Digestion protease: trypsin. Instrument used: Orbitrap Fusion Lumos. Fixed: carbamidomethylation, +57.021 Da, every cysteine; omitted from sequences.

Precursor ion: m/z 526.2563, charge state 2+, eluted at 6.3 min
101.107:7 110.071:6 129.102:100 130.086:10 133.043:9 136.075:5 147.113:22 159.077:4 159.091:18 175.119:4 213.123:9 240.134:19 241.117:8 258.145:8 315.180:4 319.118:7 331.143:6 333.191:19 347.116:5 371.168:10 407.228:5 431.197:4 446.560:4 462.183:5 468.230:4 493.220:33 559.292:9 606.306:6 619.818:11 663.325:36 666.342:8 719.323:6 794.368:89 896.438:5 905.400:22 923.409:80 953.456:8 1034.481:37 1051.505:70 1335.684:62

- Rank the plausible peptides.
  {"KEMGLCWK": "99%"}

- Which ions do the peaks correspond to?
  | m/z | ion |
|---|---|
| 101.11 | a1 |
| 129.10 | y1-H2O |
| 130.09 | y1-NH3 |
| 133.04 | C(cam) immonium |
| 147.11 | y1 |
| 159.09 | W immonium |
| 240.13 | b2-H2O |
| 241.12 | b2-NH3 |
| 258.15 | b2 |
| 315.18 | y2-H2O |
| 331.14 | internal GLC |
| 333.19 | y2 |
| 347.12 | internal CW |
| 431.20 | internal EMGL |
| 462.18 | internal MGLC |
| 493.22 | y3 |
| 559.29 | b5 |
| 606.31 | y4 |
| 663.33 | y5 |
| 719.32 | b6 |
| 794.37 | y6 |
| 905.40 | b7 |
| 923.41 | y7 |
| 1051.51 | prec |

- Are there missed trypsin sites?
  1 missed: after K1.

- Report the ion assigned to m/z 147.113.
  The annotation at m/z 147.113 is y1, which stands for the last residue (K), charge 1+.